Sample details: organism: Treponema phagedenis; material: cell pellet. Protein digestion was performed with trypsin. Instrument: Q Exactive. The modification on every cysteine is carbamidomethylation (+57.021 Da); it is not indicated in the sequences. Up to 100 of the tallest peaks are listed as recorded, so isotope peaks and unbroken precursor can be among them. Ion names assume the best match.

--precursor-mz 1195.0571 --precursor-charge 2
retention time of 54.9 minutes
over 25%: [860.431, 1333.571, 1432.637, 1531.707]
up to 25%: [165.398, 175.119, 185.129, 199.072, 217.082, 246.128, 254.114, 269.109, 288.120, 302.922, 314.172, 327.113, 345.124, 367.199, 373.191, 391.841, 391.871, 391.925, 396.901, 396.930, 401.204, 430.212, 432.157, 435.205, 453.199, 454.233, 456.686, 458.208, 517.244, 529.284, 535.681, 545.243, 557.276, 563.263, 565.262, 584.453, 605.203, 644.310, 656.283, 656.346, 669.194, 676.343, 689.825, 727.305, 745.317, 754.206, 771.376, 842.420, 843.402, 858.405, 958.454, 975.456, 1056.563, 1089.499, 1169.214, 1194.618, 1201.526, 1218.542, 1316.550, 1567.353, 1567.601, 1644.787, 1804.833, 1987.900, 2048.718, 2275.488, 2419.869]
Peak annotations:
- 175.119: y1 +R
- 435.205: y3 +ME
- 563.263: y4 +Q
- 676.343: y5 +L
- 860.431: y7 +PS
- 975.456: y8 +D
- 1089.499: y9 +N
- 1218.542: y10 +E
- 1333.571: y11 +D
- 1432.637: y12 +V
- 1531.707: y13 +V
- 1644.787: y14 +I
- 1804.833: y15 +C
- 185.129: b2 +LA
- 314.172: b3 +E
- 401.204: b4 +S
- 745.317: b7 +PSC
- 858.405: b8 +I
- 545.243: y4-H2O
- 842.420: y7-H2O
- 843.402: y7-NH3
- 1201.526: y10-NH3
- 1316.550: y11-NH3
- 727.305: b7-H2O
- 199.072: int ES-H2O
- 217.082: int ES
- 288.120: int AES
- 327.113: int PSC-H2O
- 345.124: int PSC
- 373.191: int CIV
- 432.157: int SPSC
- 458.208: int PSCI
- 557.276: int PSCIV
- 656.346: int PSCIVV
Proposed peptide: LAESPSCIVVDENDPSLQMER
Probability: 0.99
Modifications: only the fixed ones; Precursor mass error: +2.5 ppm; Matched intensity: 81%; From protein: Chaperone protein HtpG (htpG, A0AAE6M825); Observed mass: 2388.100 Da; Order not fixed by the main ion series: L1-A2, P5-S6, P15-S16, M19-E20